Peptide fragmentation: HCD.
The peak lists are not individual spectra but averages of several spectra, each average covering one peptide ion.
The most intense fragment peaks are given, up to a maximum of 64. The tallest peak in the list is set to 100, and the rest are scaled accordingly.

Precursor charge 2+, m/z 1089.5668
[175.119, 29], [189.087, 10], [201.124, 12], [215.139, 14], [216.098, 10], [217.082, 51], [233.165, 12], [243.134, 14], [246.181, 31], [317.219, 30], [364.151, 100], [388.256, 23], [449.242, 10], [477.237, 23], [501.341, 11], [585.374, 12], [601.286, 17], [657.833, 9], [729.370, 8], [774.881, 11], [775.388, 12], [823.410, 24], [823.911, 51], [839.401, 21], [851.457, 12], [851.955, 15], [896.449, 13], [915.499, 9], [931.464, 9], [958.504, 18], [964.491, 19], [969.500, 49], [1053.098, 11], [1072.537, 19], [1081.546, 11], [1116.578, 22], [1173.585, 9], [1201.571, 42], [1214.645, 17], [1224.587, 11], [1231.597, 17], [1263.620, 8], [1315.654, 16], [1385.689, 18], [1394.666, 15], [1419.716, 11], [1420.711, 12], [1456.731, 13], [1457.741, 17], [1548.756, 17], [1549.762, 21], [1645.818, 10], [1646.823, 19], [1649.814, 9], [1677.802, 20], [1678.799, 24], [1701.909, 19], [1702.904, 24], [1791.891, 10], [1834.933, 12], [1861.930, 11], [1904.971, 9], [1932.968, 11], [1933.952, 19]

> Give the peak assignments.
246.181 y2 +VK, 317.219 y3 +A, 388.256 y4 +A, 501.341 y5 +L, 1214.645 y12, 1701.909 y16, 851.457 y16 2+, 217.082 b2 +SE, 364.151 b3 +F, 477.237 b4 +L, 964.491 b8, 1263.620 b11 +PAM, 1419.716 b13 +GV, 1548.756 b14 +E, 774.881 b14 2+, 1677.802 b15 +E, 839.401 b15 2+, 1861.930 b17 +LA, 931.464 b17 2+, 1932.968 b18 +A, 189.087 a2, 449.242 a4, 1649.814 a15, 1904.971 a18, 215.139 internal EL-CO, 243.134 internal EL, 775.388 b14 2+ isotope, 851.955 y16 2+ isotope, 1420.711 b13 isotope, 1549.762 b14 isotope, 1678.799 b15 isotope, 1702.904 y16 isotope, 1933.952 b18 isotope

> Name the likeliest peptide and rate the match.
SEFLPFSRPAMGVEELAAVK
P(correct): 0.99

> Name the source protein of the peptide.
UDP-4-amino-4-deoxy-L-arabinose--oxoglutarate aminotransferase (arnB, P77690), residues 8 to 27.

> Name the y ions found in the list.
y2, y3, y4, y5, y12 and y16.

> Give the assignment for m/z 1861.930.
m/z: 1861.930 | Ion: b17 | Description: the first 17 residues (SEFLPFSRPAMGVEELA), charge 1+

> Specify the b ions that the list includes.
b2, b3, b4, b8, b11, b13, b14, b15, b17 and b18.